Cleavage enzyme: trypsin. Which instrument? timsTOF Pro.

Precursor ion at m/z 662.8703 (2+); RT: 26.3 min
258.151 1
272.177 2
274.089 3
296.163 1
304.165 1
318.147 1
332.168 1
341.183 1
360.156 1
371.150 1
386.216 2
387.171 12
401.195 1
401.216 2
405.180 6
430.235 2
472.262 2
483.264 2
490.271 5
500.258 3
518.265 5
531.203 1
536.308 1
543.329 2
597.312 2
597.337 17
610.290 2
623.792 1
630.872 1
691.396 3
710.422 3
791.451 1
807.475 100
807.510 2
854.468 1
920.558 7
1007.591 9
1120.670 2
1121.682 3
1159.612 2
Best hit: GM[Oxidation]LSIPLPVEPR [confident]
Mods: oxidation on M2
Elemental formula: C59H101N15O17S
Calculated monoisotopic mass: 1323.7221 Da
Backbone bonds with an ion: 7 of 11
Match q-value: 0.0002
Residues the ladder does not order: G1-M2, P8-V9, E10-R12
What each peak is:
258.151 1 unassigned
272.177 2 unassigned
274.089 3 unassigned
296.163 1 unassigned
304.165 1 unassigned
318.147 1 b3
332.168 1 unassigned
341.183 1 b4-CH4SO
360.156 1 unassigned
371.150 1 unassigned
386.216 2 unassigned
387.171 12 b4-H2O
401.195 1 unassigned
401.216 2 y3
405.180 6 b4
430.235 2 unassigned
472.262 2 unassigned
483.264 2 unassigned
490.271 5 a5
500.258 3 b5-H2O
518.265 5 b5
531.203 1 unassigned
536.308 1 int. PLPVE
543.329 2 unassigned
597.312 2 b6-H2O
597.337 17 y5
610.290 2 unassigned
623.792 1 unassigned
630.872 1 parent-CH4SO^2
691.396 3 unassigned
710.422 3 y6
791.451 1 unassigned
807.475 100 y7
807.510 2 unassigned
854.468 1 unassigned
920.558 7 y8
1007.591 9 y9
1120.670 2 y10
1121.682 3 unassigned
1159.612 2 unassigned